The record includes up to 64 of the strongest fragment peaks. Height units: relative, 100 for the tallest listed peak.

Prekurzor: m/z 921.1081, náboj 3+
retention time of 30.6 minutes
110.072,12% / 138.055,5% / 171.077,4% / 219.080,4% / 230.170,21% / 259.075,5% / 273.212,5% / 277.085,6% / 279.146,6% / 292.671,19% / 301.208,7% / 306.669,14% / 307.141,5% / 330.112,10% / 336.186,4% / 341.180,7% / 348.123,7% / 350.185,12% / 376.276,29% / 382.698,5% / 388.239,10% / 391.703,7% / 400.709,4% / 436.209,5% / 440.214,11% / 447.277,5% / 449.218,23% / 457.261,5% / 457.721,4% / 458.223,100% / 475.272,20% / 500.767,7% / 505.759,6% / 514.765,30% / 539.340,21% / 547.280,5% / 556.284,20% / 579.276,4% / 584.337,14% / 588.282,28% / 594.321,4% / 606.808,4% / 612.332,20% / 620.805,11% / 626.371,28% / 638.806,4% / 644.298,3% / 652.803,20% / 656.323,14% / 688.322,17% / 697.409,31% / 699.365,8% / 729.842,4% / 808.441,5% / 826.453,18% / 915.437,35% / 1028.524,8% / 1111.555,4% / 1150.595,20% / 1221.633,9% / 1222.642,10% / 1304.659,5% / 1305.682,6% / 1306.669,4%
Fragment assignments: y(1) +K[TMT6plex] 376.276; y(2) +Y 539.340; y(3) +S 626.371; y(4) +A 697.409; y(5) +E 826.453; b(1) +[TMT6plex]-A 301.208; b(2) +S 388.239; b(3) +S 475.272; b(4) +H 612.332; b(4) 2+ 306.669; b(5) +S 699.365; b(5) 2+ 350.185; b(6) 2+ +T 400.709; b(7) +D 915.437; b(7) 2+ 458.223; b(8) +L 1028.524; b(8) 2+ 514.765; y(5)-H2O 808.441; b(3)-H2O 457.261; b(4)-H2O 594.321; b(5)-H2O 2+ 341.180; b(6)-H2O 2+ 391.703; b(7)-H2O 2+ 449.218; b(8)-H2O 2+ 505.759; a(1) 273.212; a(3) 447.277; a(4) 584.337; imm(H) 110.072; cleaved tag 230.170
Candidates:
1. [TMT6plex]-ASSHSTDLMEAMAMGSVEASYK[TMT6plex] (fairly high, 90%)
Monoisotopic mass: 2760.3174 Da | Precursor error: -5.4 ppm | Share of listed intensity explained: 63% | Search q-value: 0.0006 | Taxon: Mus musculus | Precursor neutral mass: 2760.302 Da

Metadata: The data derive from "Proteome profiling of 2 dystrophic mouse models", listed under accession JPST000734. Source organism: Mus musculus. Experimental condition: strain: C57BL/6 background; material: tibialis anterior muscle; health: mixed: healthy and Duchenne muscular dystrophy models; time: 16 weeks of age; multiplexed genotypes: wild type, mdx, mdx52 (3 mice each); fraction: IEF fraction 60. The peptides result from digestion with trypsin. Note that the data were acquired on Q Exactive with HCD fragmentation.